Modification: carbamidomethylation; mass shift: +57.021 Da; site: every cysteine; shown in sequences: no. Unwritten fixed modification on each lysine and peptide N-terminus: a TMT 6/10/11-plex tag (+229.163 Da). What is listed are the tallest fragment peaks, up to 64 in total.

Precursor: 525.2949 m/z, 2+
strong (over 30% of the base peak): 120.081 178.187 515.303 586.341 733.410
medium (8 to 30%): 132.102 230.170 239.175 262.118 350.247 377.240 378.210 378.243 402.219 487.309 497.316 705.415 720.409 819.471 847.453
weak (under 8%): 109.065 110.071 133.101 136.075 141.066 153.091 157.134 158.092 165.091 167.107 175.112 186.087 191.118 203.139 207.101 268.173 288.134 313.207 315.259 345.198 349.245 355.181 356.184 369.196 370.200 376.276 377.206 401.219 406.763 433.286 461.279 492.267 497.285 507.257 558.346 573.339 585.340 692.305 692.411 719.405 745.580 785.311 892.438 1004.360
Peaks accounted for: 132.10: y1 +L, 203.14: y2 +A, 345.20: b1 +D, 402.22: b2 +G, 515.30: b3 +L, 586.34: b4 +A, 733.41: b5 +F, 847.45: b6 +N, 487.31: a3, 558.35: a4, 705.42: a5, 158.09: int NA-28, 186.09: int NA, 262.12: int FN, 120.08: immonium F, 230.17: cleaved tag
Candidate: DGLAFNAL [confident, 98%]
Mods: only the fixed ones; Chemical formula: C45[13C]4H77N10[15N]O14; Explained intensity: 56%; Cleavages seen: 7 of 7; Order not shown by the fragments: none

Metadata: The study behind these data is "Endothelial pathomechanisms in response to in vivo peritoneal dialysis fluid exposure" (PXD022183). Biological source: Homo sapiens. Protease: trypsin. Fragmentation by HCD; spectra measured on Q Exactive.